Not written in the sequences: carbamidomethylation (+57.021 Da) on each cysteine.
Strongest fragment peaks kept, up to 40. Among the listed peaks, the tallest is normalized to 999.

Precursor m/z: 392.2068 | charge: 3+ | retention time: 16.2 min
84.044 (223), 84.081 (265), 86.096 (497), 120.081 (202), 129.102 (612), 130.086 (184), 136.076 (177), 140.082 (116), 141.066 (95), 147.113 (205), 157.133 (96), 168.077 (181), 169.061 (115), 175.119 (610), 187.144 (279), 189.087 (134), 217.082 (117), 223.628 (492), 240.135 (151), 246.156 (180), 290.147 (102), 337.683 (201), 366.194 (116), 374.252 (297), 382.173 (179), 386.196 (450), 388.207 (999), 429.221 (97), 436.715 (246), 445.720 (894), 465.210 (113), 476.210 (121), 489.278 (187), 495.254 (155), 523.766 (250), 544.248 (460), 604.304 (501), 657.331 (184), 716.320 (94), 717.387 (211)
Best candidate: IAGDTIDDARK
Probability correct: 99%
Intensity explained: 28%
Precursor neutral mass: 1173.599 Da
Annotated peaks: [(84.081, "imm. K-NH3"), (86.096, "imm. L/I"), (129.102, "y1-H2O"), (130.086, "y1-NH3"), (147.113, "y1"), (157.133, "a2"), (374.252, "y3"), (489.278, "y4"), (604.304, "y5"), (717.387, "y6")]

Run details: In terms of species, the sample is from Lathyrus oleraceus. Conditions of this sample: material: chloroplast membrane fraction; extract: sucrose gradient membrane fraction, in-gel tryptic digest. Proteins were cut into peptides with trypsin. These spectra were measured on Orbitrap Eclipse.